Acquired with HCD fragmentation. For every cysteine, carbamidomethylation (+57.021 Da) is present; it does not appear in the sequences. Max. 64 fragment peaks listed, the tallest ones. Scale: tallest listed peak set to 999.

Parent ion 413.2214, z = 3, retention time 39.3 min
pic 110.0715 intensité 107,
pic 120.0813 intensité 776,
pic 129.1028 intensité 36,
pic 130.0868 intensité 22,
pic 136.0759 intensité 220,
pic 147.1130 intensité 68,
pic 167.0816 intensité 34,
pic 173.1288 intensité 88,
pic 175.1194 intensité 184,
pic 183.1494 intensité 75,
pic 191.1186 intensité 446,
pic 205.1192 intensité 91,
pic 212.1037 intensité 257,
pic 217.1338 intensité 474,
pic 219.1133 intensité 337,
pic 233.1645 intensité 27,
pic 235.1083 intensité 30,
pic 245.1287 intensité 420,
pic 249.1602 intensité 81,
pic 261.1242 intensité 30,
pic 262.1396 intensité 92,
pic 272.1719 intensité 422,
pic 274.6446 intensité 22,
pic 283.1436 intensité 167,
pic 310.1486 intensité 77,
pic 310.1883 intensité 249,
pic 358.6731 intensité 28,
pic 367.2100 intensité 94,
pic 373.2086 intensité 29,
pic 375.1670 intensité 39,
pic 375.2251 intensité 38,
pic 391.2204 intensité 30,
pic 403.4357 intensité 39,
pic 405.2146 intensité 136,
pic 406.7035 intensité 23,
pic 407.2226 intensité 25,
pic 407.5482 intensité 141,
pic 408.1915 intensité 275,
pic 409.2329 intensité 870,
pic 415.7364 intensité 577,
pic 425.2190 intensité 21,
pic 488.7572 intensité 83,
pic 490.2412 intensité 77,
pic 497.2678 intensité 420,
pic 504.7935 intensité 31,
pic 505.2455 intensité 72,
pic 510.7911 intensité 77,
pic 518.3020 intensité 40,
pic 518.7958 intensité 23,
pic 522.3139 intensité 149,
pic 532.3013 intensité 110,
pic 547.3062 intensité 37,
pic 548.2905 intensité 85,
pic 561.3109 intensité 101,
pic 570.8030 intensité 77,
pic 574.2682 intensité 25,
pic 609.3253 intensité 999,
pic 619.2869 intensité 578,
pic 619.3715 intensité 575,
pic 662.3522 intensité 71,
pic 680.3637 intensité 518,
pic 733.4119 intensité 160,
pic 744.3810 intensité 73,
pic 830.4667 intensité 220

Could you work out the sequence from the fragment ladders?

The neutral mass calculated from the precursor m/z 413.2214 and charge 3+ is 1236.642 Da.

Here is the y series, read from the C-terminus and starting from water plus a proton (19.018):
y1 175.1194: +156.1016 = R
y2 272.1719: +97.0525 = P
y3 409.2329: +137.0610 = H
y4 522.3139: +113.0810 = L/I
y5 619.3715: +97.0576 = P
y6 733.4119: +114.0404 = N
y7 830.4667: +97.0548 = P
Step from the last y ion to MH+: 407.18 = an open gap

Start at 1.007 (a proton) and follow the b series from the N-terminus:
b2 245.1287: +244.1214 = a gap that could be F + P, or L/I + M
b3 408.1915: +163.0628 = Y
b4 505.2455: +97.0540 = P
b5 619.2869: +114.0414 = N

Combined: (244.1214 Da)YPNPLHPR. These steps give only the mass of each gap. L = Leu or Ile.

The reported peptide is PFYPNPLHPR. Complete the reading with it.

PF weighs 244.121, for the gap of 244.1214.
The whole peptide comes to 1236.640 Da, against 1236.642 measured.

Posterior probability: 99%
Peak assignments:
- Imm-H, 110.0715
- Imm-F, 120.0813
- Imm-Y, 136.0759
- y_1, 175.1194
- y_3(2+), 205.1192
- internal PN, 212.1037
- a_2, 217.1338
- b_2, 245.1287
- internal YP, 261.1242
- y_2, 272.1719
- y_5(2+), 310.1883
- y_6(2+), 367.2100
- internal YPN, 375.1670
- y_3-H2O, 391.2204
- precursor-H2O(3+), 407.2226
- precursor-NH3(3+), 407.5482
- b_3, 408.1915
- y_3, 409.2329
- y_7(2+), 415.7364
- y_8-NH3(2+), 488.7572
- y_8(2+), 497.2678
- b_4, 505.2455
- y_4, 522.3139
- y_9(2+), 570.8030
- b_5, 619.2869
- y_5, 619.3715
- y_6, 733.4119
- y_7, 830.4667